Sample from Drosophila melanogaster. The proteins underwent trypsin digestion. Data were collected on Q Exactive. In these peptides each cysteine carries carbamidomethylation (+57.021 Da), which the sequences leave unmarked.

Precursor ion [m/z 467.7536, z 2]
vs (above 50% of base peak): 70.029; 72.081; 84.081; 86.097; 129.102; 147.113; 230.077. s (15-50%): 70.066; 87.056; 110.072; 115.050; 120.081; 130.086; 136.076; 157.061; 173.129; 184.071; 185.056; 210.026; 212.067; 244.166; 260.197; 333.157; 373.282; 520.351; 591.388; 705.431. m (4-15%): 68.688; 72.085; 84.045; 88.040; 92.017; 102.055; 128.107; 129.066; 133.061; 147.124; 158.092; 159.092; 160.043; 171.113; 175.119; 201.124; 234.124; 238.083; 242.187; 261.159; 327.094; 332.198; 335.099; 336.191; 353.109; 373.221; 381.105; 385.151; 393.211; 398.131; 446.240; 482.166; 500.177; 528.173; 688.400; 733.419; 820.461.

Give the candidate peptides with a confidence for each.
NN(+0.98)NAFLLK - very likely; alternatively N(+0.98)NNAFLLK - long shot
Same sequence; the site is what is uncertain.

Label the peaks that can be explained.
immonium L/I (86.097); y1 (147.113); y1-H2O (129.102); b2 (230.077); immonium K-NH3 (84.081); y1-NH3 (130.086); y2 (260.197); immonium F (120.081); y4 (520.351); y3 (373.282); y6 (705.431); int NAF (333.157); a1 (87.056); y5 (591.388); b2-H2O (212.067); int AFL (332.198); int FL (261.159); int NAFL (446.240); y2-H2O (242.187); y6-NH3 (688.400); b4-NH3 (398.131); b3-NH3 (327.094); y7 (820.461)

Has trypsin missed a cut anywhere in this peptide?
Zero.